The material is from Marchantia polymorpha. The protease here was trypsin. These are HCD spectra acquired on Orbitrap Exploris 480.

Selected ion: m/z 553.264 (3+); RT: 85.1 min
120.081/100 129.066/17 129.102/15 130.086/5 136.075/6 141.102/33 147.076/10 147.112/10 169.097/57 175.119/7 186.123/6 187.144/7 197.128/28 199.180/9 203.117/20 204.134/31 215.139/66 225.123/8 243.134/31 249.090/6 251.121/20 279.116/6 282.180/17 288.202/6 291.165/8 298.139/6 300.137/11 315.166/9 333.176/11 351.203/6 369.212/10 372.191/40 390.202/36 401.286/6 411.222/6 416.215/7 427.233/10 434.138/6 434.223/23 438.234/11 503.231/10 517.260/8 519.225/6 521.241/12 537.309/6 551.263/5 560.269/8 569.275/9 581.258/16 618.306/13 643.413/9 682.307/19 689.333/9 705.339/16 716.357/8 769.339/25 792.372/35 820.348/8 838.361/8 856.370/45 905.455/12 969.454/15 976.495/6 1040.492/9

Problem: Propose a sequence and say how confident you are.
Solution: EIFMPALSSTM(ox)TEGK (secure, 99%)

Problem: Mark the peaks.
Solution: 147.11: y1 | 204.13: y2 | 333.18: y3 | 434.22: y4 | 581.26: y5 | 682.31: y6 | 769.34: y7 | 856.37: y8 | 969.45: y9 | 1040.49: y10 | 569.28: y11(2+) | 243.13: b2 | 390.20: b3 | 521.24: b4 | 689.33: b6 | 129.10: y1-H2O | 130.09: y1-NH3 | 186.12: y2-H2O | 315.17: y3-H2O | 416.22: y4-H2O | 517.26: y5-CH4SO | 618.31: y6-CH4SO | 705.34: y7-CH4SO | 792.37: y8-CH4SO | 838.36: y8-H2O | 905.46: y9-CH4SO | 976.50: y10-CH4SO | 560.27: y11-H2O(2+) | 225.12: b2-H2O | 372.19: b3-H2O | 503.23: b4-H2O | 215.14: a2 | 141.10: internal PA-CO | 169.10: internal PA | 249.09: internal TM(ox) | 251.12: internal FM-CO | 279.12: internal FM | 282.18: internal PAL | 300.14: internal MPA | 369.21: internal PALS | 120.08: F immonium

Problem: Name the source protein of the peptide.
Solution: Dihydrolipoamide acetyltransferase component of pyruvate dehydrogenase complex (AXG93_2190s1000, A0A176WGC8), residues 69 to 83; the same sequence is also encoded elsewhere (other genes: 1).

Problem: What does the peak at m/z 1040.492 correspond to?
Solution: The peak at m/z 1040.492 is the ion y10, which here means the last 10 residues (ALSSTMTEGK), charge 1+.

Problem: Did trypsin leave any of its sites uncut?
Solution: Missed sites: 0.

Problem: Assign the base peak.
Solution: Identity of m/z 120.081: F immonium - the immonium ion of phenylalanine.